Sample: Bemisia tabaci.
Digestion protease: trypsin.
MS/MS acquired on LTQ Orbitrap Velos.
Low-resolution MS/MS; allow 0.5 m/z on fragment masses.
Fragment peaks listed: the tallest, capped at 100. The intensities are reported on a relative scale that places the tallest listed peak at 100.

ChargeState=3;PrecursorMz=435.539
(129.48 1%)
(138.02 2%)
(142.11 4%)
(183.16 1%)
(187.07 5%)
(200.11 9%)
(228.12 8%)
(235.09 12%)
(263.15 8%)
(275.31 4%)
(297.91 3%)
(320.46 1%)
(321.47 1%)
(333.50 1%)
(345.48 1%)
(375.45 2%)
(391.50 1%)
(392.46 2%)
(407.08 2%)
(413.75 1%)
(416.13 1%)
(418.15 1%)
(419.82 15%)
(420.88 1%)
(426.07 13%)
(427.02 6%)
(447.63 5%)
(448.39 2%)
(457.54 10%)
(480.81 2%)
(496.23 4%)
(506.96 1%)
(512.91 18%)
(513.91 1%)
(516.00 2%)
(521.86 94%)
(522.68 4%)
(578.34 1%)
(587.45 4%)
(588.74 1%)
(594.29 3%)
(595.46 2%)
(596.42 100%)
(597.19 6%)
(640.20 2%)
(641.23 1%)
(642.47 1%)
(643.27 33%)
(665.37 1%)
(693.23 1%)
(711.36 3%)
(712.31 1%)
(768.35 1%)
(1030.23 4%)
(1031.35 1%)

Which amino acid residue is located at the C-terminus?
K, that is, lysine.

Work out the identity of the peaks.
235.09,a2
263.15,b2
275.31,y2
297.91,y5 2+
457.54,y8 2+
512.91,y9-H2O 2+
521.86,y9 2+
587.45,y10-H2O 2+
594.29,y5
596.42,y10 2+
711.36,b6
712.31,b6 13C

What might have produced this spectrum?
LC[+45.9877]ETFAFGDKK (confidence 0.99)